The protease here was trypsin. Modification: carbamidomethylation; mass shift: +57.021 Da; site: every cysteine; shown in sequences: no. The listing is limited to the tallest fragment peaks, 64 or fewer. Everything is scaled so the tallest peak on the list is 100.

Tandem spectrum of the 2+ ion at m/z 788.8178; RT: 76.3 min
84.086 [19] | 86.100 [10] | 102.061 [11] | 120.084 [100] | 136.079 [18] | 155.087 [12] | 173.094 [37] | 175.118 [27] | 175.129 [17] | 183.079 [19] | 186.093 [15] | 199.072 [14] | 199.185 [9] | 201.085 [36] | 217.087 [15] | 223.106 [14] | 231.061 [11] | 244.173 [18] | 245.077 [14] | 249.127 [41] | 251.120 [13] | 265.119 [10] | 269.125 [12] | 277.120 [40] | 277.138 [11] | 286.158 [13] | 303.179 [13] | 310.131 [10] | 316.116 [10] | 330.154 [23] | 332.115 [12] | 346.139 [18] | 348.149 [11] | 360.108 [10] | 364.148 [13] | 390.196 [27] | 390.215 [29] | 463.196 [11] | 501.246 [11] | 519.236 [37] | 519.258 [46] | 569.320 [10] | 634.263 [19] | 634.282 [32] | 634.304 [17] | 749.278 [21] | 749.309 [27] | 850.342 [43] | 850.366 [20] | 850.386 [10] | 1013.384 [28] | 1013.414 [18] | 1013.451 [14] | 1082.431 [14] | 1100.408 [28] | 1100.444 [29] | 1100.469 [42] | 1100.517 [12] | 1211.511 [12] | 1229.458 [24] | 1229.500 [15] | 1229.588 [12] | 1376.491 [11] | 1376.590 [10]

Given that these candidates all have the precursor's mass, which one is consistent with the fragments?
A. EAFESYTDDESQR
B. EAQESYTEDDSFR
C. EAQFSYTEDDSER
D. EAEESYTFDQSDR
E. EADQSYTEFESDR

A; EAFESYTDDESQR. Totals of matched b and y ions: 12 for A, 2 for B, 2 for C, 2 for D and 3 for E.

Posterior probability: 0.99
Marked peaks: 173.094: a2 | 175.118: y1 | 183.079: b2-H2O | 201.085: b2 | 303.179: y2 | 346.139: internal FES-H2O | 348.149: b3 | 364.148: internal FES | 390.215: y3 | 501.246: y4-H2O | 519.258: y4 | 634.282: y5 | 749.309: y6 | 850.342: y7 | 1013.414: y8 | 1082.431: y9-H2O | 1100.444: y9 | 1229.500: y10